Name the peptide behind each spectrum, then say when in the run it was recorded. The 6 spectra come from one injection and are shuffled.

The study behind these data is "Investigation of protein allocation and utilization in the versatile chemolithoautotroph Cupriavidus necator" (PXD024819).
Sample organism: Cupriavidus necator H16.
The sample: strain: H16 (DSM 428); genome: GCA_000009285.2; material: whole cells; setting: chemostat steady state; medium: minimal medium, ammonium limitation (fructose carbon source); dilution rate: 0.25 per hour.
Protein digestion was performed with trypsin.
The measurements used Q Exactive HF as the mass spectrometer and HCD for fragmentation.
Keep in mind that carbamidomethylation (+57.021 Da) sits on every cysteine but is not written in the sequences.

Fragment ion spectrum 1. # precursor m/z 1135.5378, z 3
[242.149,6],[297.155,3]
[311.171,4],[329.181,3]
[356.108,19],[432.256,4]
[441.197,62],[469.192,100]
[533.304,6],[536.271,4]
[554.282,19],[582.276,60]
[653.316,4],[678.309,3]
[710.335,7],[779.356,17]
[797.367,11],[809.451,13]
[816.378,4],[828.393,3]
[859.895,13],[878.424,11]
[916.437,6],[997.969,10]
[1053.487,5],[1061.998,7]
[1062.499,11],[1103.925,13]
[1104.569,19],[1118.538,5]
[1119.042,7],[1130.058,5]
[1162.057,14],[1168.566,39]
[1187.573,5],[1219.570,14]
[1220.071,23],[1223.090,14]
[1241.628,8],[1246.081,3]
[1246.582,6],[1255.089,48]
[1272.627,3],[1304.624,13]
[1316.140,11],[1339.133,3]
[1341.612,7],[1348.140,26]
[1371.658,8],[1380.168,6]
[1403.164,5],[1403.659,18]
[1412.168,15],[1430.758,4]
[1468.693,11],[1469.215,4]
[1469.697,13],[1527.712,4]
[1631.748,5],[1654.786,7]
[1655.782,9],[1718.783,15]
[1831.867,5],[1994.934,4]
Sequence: [-17.0265]-QEDLIQSVADSLQYISYYHPM[+15.9949]DYITSLGR
Confidence: 0.99
Alternatives: none in contention
Peaks accounted for:
[242.149,6] <internal IQ>,[297.155,3] <unknown>
[311.171,4] <internal IQS-18>,[329.181,3] <internal IQS>
[356.108,19] <b3>,[432.256,4] <y4>
[441.197,62] <a4>,[469.192,100] <b4>
[533.304,6] <y5>,[536.271,4] <unknown>
[554.282,19] <a5>,[582.276,60] <b5>
[653.316,4] <y11^2>,[678.309,3] <unknown>
[710.335,7] <b6>,[779.356,17] <b7-18>
[797.367,11] <b7>,[809.451,13] <y7>
[816.378,4] <y13^2>,[828.393,3] <unknown>
[859.895,13] <y14^2>,[878.424,11] <b8-18>
[916.437,6] <y15^2>,[997.969,10] <y16^2>
[1053.487,5] <unknown>,[1061.998,7] <y17^2>
[1062.499,11] <y17^2 13C>,[1103.925,13] <unknown>
[1104.569,19] <y10-64>,[1118.538,5] <y18^2>
[1119.042,7] <y18^2 13C>,[1130.058,5] <y19-64^2>
[1162.057,14] <y19^2>,[1168.566,39] <y10>
[1187.573,5] <y20-64^2>,[1219.570,14] <y20^2>
[1220.071,23] <y20^2 13C>,[1223.090,14] <y21-64^2>
[1241.628,8] <y11-64>,[1246.081,3] <y21-18^2>
[1246.582,6] <y21-17^2>,[1255.089,48] <y21^2>
[1272.627,3] <y22-64^2>,[1304.624,13] <y22^2>
[1316.140,11] <y23-64^2>,[1339.133,3] <y23-18^2>
[1341.612,7] <unknown>,[1348.140,26] <y23^2>
[1371.658,8] <unknown>,[1380.168,6] <y24-64^2>
[1403.164,5] <y24-18^2>,[1403.659,18] <y24-17^2>
[1412.168,15] <y24^2>,[1430.758,4] <unknown>
[1468.693,11] <y12>,[1469.215,4] <unknown>
[1469.697,13] <y12 13C>,[1527.712,4] <unknown>
[1631.748,5] <y13>,[1654.786,7] <y14-64>
[1655.782,9] <y14-64 13C>,[1718.783,15] <y14>
[1831.867,5] <y15>,[1994.934,4] <y16>
RT (min): 82.4

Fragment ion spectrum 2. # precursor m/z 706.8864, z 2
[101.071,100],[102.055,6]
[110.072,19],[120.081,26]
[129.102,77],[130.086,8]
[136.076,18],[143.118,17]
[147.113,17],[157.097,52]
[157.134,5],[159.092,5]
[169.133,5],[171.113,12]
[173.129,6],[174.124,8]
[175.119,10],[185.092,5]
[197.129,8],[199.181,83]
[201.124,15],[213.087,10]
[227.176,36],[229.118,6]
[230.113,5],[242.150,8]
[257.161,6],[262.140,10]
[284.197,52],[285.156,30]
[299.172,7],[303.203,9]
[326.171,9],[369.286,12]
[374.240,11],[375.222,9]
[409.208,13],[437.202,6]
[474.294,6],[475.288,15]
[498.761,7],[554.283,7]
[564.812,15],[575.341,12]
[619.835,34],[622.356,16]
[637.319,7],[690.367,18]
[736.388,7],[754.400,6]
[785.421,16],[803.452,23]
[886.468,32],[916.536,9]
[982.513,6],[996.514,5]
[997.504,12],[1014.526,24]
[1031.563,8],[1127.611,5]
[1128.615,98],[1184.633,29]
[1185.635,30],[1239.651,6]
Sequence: GVQPDILDTVLDK
Confidence: 0.99
Alternatives: none in contention
Peaks accounted for:
[101.071,100] <imm. Q>,[102.055,6] <unknown>
[110.072,19] <unknown>,[120.081,26] <unknown>
[129.102,77] <a2>,[130.086,8] <y1-17>
[136.076,18] <unknown>,[143.118,17] <unknown>
[147.113,17] <y1>,[157.097,52] <b2>
[157.134,5] <unknown>,[159.092,5] <unknown>
[169.133,5] <unknown>,[171.113,12] <unknown>
[173.129,6] <unknown>,[174.124,8] <unknown>
[175.119,10] <unknown>,[185.092,5] <unknown>
[197.129,8] <unknown>,[199.181,83] <unknown>
[201.124,15] <unknown>,[213.087,10] <unknown>
[227.176,36] <unknown>,[229.118,6] <unknown>
[230.113,5] <unknown>,[242.150,8] <unknown>
[257.161,6] <a3>,[262.140,10] <y2>
[284.197,52] <unknown>,[285.156,30] <b3>
[299.172,7] <unknown>,[303.203,9] <unknown>
[326.171,9] <internal PDI>,[369.286,12] <unknown>
[374.240,11] <unknown>,[375.222,9] <y3>
[409.208,13] <unknown>,[437.202,6] <unknown>
[474.294,6] <y4>,[475.288,15] <unknown>
[498.761,7] <unknown>,[554.283,7] <internal PDILD>
[564.812,15] <y10^2>,[575.341,12] <y5>
[619.835,34] <y11-18^2>,[622.356,16] <unknown>
[637.319,7] <unknown>,[690.367,18] <y6>
[736.388,7] <unknown>,[754.400,6] <unknown>
[785.421,16] <unknown>,[803.452,23] <y7>
[886.468,32] <unknown>,[916.536,9] <y8>
[982.513,6] <unknown>,[996.514,5] <unknown>
[997.504,12] <unknown>,[1014.526,24] <unknown>
[1031.563,8] <y9>,[1127.611,5] <unknown>
[1128.615,98] <y10>,[1184.633,29] <unknown>
[1185.635,30] <unknown>,[1239.651,6] <y11-17>
Another precursor seems to contribute: LLGLQTYFTAGVK [z=2] - 227.176 is b2 | 284.197 is b3 | 303.203 is y3 | 374.240 is y4 | 475.288 is y5 | 622.356 is y6 | 785.421 is y7 | 886.468 is y8 | 1014.526 is y9 | 1127.611 is y10 | 1184.633 is y11
RT (min): 54.9

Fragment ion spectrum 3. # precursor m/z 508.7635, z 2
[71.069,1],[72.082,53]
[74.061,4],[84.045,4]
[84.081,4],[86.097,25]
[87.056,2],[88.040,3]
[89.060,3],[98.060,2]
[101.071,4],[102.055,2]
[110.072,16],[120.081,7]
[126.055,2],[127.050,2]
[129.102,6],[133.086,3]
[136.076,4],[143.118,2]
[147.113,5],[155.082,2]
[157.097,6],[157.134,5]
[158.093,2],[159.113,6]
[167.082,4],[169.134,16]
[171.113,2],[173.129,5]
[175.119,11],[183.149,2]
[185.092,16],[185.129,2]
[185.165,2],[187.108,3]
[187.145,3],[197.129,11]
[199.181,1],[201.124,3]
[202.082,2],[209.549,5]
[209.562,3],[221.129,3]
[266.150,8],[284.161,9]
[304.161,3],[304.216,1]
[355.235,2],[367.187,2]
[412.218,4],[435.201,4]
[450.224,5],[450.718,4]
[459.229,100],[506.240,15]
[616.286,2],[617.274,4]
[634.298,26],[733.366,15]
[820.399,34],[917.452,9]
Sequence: VPSVQAMER
Confidence: 0.99
Alternatives: none in contention
Peaks accounted for:
[71.069,1] <unknown>,[72.082,53] <imm. V>
[74.061,4] <unknown>,[84.045,4] <imm. E-18>
[84.081,4] <unknown>,[86.097,25] <unknown>
[87.056,2] <unknown>,[88.040,3] <unknown>
[89.060,3] <unknown>,[98.060,2] <unknown>
[101.071,4] <imm. Q>,[102.055,2] <imm. E>
[110.072,16] <unknown>,[120.081,7] <unknown>
[126.055,2] <unknown>,[127.050,2] <unknown>
[129.102,6] <unknown>,[133.086,3] <unknown>
[136.076,4] <unknown>,[143.118,2] <unknown>
[147.113,5] <unknown>,[155.082,2] <unknown>
[157.097,6] <internal PS-28>,[157.134,5] <unknown>
[158.093,2] <y1-17>,[159.113,6] <internal SV-28>
[167.082,4] <internal PS-18>,[169.134,16] <a2>
[171.113,2] <unknown>,[173.129,5] <unknown>
[175.119,11] <y1>,[183.149,2] <unknown>
[185.092,16] <internal PS>,[185.129,2] <unknown>
[185.165,2] <unknown>,[187.108,3] <internal SV>
[187.145,3] <unknown>,[197.129,11] <b2>
[199.181,1] <unknown>,[201.124,3] <unknown>
[202.082,2] <unknown>,[209.549,5] <unknown>
[209.562,3] <unknown>,[221.129,3] <unknown>
[266.150,8] <b3-18>,[284.161,9] <b3>
[304.161,3] <y2>,[304.216,1] <unknown>
[355.235,2] <unknown>,[367.187,2] <y6^2>
[412.218,4] <internal PSVQ>,[435.201,4] <y3>
[450.224,5] <y8-18^2>,[450.718,4] <y8-17^2>
[459.229,100] <y8^2>,[506.240,15] <y4>
[616.286,2] <y5-18>,[617.274,4] <y5-17>
[634.298,26] <y5>,[733.366,15] <y6>
[820.399,34] <y7>,[917.452,9] <y8>
RT (min): 27.1

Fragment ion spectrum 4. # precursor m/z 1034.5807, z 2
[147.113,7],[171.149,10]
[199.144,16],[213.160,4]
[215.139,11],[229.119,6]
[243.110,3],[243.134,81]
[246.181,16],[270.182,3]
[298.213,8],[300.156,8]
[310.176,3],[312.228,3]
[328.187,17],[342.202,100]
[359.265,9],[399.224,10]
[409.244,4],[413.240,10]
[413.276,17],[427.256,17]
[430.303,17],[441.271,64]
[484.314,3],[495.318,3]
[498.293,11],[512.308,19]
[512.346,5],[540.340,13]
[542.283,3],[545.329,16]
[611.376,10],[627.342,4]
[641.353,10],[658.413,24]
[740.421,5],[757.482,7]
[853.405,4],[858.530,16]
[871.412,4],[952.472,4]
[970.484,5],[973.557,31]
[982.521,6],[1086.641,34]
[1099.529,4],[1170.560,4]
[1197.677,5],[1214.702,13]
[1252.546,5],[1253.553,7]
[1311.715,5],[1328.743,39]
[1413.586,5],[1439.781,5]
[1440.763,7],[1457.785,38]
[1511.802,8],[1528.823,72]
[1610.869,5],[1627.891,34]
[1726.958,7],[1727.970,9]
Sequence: IEVVVAENQLDTVLDAIVK
Confidence: 0.99
Alternatives: none in contention
Peaks accounted for:
[147.113,7] <y1>,[171.149,10] <internal VV-28>
[199.144,16] <internal VV>,[213.160,4] <internal VL>
[215.139,11] <a2>,[229.119,6] <internal EV>
[243.110,3] <internal NQ>,[243.134,81] <b2>
[246.181,16] <y2>,[270.182,3] <internal VVA>
[298.213,8] <internal VVV>,[300.156,8] <internal VAE>
[310.176,3] <internal EVV-18>,[312.228,3] <unknown>
[328.187,17] <internal EVV>,[342.202,100] <b3>
[359.265,9] <y3>,[399.224,10] <internal VVAE>
[409.244,4] <unknown>,[413.240,10] <internal LDAI>
[413.276,17] <y4-17>,[427.256,17] <internal EVVV>
[430.303,17] <y4>,[441.271,64] <b4>
[484.314,3] <unknown>,[495.318,3] <unknown>
[498.293,11] <unknown>,[512.308,19] <unknown>
[512.346,5] <a5>,[540.340,13] <b5>
[542.283,3] <unknown>,[545.329,16] <y5>
[611.376,10] <b6>,[627.342,4] <unknown>
[641.353,10] <unknown>,[658.413,24] <y6>
[740.421,5] <b7>,[757.482,7] <y7>
[853.405,4] <unknown>,[858.530,16] <y8>
[871.412,4] <unknown>,[952.472,4] <unknown>
[970.484,5] <unknown>,[973.557,31] <y9>
[982.521,6] <b9>,[1086.641,34] <y10>
[1099.529,4] <unknown>,[1170.560,4] <unknown>
[1197.677,5] <y11-17>,[1214.702,13] <y11>
[1252.546,5] <unknown>,[1253.553,7] <unknown>
[1311.715,5] <y12-17>,[1328.743,39] <y12>
[1413.586,5] <unknown>,[1439.781,5] <y13-18>
[1440.763,7] <y13-17>,[1457.785,38] <y13>
[1511.802,8] <y14-17>,[1528.823,72] <y14>
[1610.869,5] <y15-17>,[1627.891,34] <y15>
[1726.958,7] <y16>,[1727.970,9] <y16 13C>
RT (min): 70.8

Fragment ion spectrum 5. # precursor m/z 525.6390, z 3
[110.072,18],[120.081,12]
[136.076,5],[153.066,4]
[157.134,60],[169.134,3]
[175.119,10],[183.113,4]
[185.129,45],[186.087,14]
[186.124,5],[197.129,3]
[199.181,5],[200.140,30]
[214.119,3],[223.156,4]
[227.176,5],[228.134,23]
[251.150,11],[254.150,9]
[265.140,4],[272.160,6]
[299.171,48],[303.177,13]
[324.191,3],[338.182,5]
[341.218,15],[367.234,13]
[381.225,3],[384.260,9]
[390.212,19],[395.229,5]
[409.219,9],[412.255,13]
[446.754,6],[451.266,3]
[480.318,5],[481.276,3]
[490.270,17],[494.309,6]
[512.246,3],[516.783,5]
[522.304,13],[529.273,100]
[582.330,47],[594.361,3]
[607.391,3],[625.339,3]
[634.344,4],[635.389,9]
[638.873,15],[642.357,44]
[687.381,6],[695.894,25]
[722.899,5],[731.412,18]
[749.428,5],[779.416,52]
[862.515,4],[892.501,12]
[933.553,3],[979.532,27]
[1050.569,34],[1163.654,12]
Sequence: LANLLASLHLPEGAR
Confidence: 0.99
Alternatives: none in contention
Peaks accounted for:
[110.072,18] <imm. H>,[120.081,12] <unknown>
[136.076,5] <unknown>,[153.066,4] <unknown>
[157.134,60] <a2>,[169.134,3] <unknown>
[175.119,10] <y1>,[183.113,4] <unknown>
[185.129,45] <b2>,[186.087,14] <internal AN>
[186.124,5] <unknown>,[197.129,3] <unknown>
[199.181,5] <internal LL-28>,[200.140,30] <internal NL-28>
[214.119,3] <unknown>,[223.156,4] <internal LH-28>
[227.176,5] <internal LL>,[228.134,23] <internal NL>
[251.150,11] <internal LH>,[254.150,9] <internal LAS-18>
[265.140,4] <y5^2>,[272.160,6] <internal LAS>
[299.171,48] <b3>,[303.177,13] <y3>
[324.191,3] <unknown>,[338.182,5] <internal SLH>
[341.218,15] <internal NLL>,[367.234,13] <unknown>
[381.225,3] <unknown>,[384.260,9] <a4>
[390.212,19] <y7^2>,[395.229,5] <b4-17>
[409.219,9] <internal ASLH>,[412.255,13] <b4>
[446.754,6] <y8^2>,[451.266,3] <internal SLHL>
[480.318,5] <unknown>,[481.276,3] <unknown>
[490.270,17] <y9^2>,[494.309,6] <unknown>
[512.246,3] <y5-17>,[516.783,5] <y10-18^2>
[522.304,13] <unknown>,[529.273,100] <y5>
[582.330,47] <y11^2>,[594.361,3] <unknown>
[607.391,3] <unknown>,[625.339,3] <unknown>
[634.344,4] <unknown>,[635.389,9] <unknown>
[638.873,15] <y12^2>,[642.357,44] <y6>
[687.381,6] <y13-17^2>,[695.894,25] <y13^2>
[722.899,5] <y14-17^2>,[731.412,18] <y14^2>
[749.428,5] <unknown>,[779.416,52] <y7>
[862.515,4] <unknown>,[892.501,12] <y8>
[933.553,3] <b9>,[979.532,27] <y9>
[1050.569,34] <y10>,[1163.654,12] <y11>
RT (min): 51.6

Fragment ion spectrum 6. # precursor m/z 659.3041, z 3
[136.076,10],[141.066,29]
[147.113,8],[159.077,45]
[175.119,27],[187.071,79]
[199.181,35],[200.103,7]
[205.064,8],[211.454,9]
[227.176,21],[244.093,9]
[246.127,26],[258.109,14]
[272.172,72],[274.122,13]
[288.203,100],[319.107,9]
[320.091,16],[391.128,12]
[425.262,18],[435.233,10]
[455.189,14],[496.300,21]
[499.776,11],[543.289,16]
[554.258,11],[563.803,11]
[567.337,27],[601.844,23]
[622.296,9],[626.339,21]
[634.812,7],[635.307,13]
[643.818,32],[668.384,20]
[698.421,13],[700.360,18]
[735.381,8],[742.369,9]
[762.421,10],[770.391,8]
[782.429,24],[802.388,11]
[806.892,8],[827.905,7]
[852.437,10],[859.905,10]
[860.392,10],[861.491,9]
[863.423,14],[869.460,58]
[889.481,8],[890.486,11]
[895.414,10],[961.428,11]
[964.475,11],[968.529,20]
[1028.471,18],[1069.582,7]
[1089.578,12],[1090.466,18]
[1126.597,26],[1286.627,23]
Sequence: GEADGM[+15.9949]ICGTVSNTAAHLR
Confidence: 0.99
Alternatives: none in contention
Peaks accounted for:
[136.076,10] <unknown>,[141.066,29] <unknown>
[147.113,8] <unknown>,[159.077,45] <a2>
[175.119,27] <y1>,[187.071,79] <b2>
[199.181,35] <unknown>,[200.103,7] <unknown>
[205.064,8] <internal GM[+15.9949]>,[211.454,9] <unknown>
[227.176,21] <unknown>,[244.093,9] <internal ADG>
[246.127,26] <internal IC-28>,[258.109,14] <b3>
[272.172,72] <unknown>,[274.122,13] <internal IC>
[288.203,100] <y2>,[319.107,9] <internal CGT>
[320.091,16] <internal DGM[+15.9949]>,[391.128,12] <internal ADGM[+15.9949]>
[425.262,18] <y3>,[435.233,10] <y8^2>
[455.189,14] <unknown>,[496.300,21] <y4>
[499.776,11] <unknown>,[543.289,16] <unknown>
[554.258,11] <unknown>,[563.803,11] <y11^2>
[567.337,27] <y5>,[601.844,23] <unknown>
[622.296,9] <unknown>,[626.339,21] <unknown>
[634.812,7] <y12-18^2>,[635.307,13] <y12-17^2>
[643.818,32] <y12^2>,[668.384,20] <y6>
[698.421,13] <unknown>,[700.360,18] <y13^2>
[735.381,8] <unknown>,[742.369,9] <unknown>
[762.421,10] <unknown>,[770.391,8] <y15-64^2>
[782.429,24] <y7>,[802.388,11] <y15^2>
[806.892,8] <unknown>,[827.905,7] <y16-64^2>
[852.437,10] <y8-17>,[859.905,10] <y16^2>
[860.392,10] <unknown>,[861.491,9] <unknown>
[863.423,14] <y17-64^2>,[869.460,58] <y8>
[889.481,8] <unknown>,[890.486,11] <unknown>
[895.414,10] <y17^2>,[961.428,11] <unknown>
[964.475,11] <unknown>,[968.529,20] <y9>
[1028.471,18] <unknown>,[1069.582,7] <y10>
[1089.578,12] <unknown>,[1090.466,18] <unknown>
[1126.597,26] <y11>,[1286.627,23] <y12>
Another precursor seems to contribute: TESHVM[+15.9949]LVDLR [z=2] - 455.189 is b4 | 554.258 is b5 | 762.421 is y6 | 861.491 is y7 | 1028.471 is b9
RT (min): 31.8